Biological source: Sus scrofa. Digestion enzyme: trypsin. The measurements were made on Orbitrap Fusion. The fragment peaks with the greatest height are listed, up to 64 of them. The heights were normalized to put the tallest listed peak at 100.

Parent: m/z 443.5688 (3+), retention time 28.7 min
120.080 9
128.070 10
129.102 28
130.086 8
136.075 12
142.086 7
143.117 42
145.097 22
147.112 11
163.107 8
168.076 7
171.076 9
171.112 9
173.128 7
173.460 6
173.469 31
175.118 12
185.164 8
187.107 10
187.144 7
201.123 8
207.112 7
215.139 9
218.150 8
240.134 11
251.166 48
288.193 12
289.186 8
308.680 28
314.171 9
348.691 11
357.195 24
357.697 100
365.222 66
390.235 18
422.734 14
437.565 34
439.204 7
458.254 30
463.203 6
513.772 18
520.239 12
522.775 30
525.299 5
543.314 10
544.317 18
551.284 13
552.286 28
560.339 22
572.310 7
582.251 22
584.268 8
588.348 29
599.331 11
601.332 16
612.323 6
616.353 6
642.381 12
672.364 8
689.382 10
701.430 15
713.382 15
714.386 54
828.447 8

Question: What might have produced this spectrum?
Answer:
1. QGVEADIN(+0.98)GLRR (near certain)

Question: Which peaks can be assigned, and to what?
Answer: y1 at 175.118; y4²⁺ at 251.166; y5 at 616.353; y5²⁺ at 308.680; y6²⁺ at 365.222; y7²⁺ at 422.734; y8²⁺ at 458.254; y9²⁺ at 522.775; y10²⁺ at 572.310; y5-NH3 at 599.331; y9-H2O²⁺ at 513.772; b2-H2O at 168.076; b6-H2O at 582.251; p-H2O³⁺ at 437.565

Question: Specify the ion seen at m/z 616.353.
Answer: Ion y5 is the peak at m/z 616.353: the last 5 residues (NGLRR), charge 1+.